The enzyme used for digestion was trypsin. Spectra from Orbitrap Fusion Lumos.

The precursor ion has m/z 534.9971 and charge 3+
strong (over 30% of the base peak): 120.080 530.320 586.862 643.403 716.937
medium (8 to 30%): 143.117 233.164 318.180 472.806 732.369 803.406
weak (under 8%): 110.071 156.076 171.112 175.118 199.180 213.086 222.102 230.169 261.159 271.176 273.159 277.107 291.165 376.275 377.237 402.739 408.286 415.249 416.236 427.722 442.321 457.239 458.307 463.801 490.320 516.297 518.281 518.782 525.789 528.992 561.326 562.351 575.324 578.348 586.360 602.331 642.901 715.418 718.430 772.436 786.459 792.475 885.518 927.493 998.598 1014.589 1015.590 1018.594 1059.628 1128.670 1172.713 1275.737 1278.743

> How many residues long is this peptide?
12 residues in total.

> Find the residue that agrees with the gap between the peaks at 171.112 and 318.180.
Spacing 147.068 -> phenylalanine (F), residue mass 147.068.

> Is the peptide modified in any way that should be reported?
Yep: a TMT 6/10/11-plex tag on K8.

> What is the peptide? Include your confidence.
GLFIIDEK(tmt)GILR (almost certain, 99%)

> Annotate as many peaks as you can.
586.862 y8^2+, 643.403 y9^2+, 716.937 y10^2+, 120.080 immonium F, 530.320 y7^2+, 472.806 y6^2+, 143.117 a2, 233.164 internal LF-28, 318.180 b3, 175.118 y1, 408.286 y5^2+, 230.169 intact tag, 171.112 b2, 261.159 internal LF, 458.307 y4, 715.418 internal IDEK(tmt), 528.992 p-18^3+, 271.176 y2-17, 1172.713 y8, 1059.628 y7, 463.801 y6-18^2+, 602.331 internal DEK(tmt), 578.348 y8-17^2+

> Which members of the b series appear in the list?
b2 and b3.

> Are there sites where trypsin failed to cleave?
Yes, 1; the enzyme did not cut after K8.

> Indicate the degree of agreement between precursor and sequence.
The calculated m/z comes out at 534.9975, for an error of -0.8 ppm.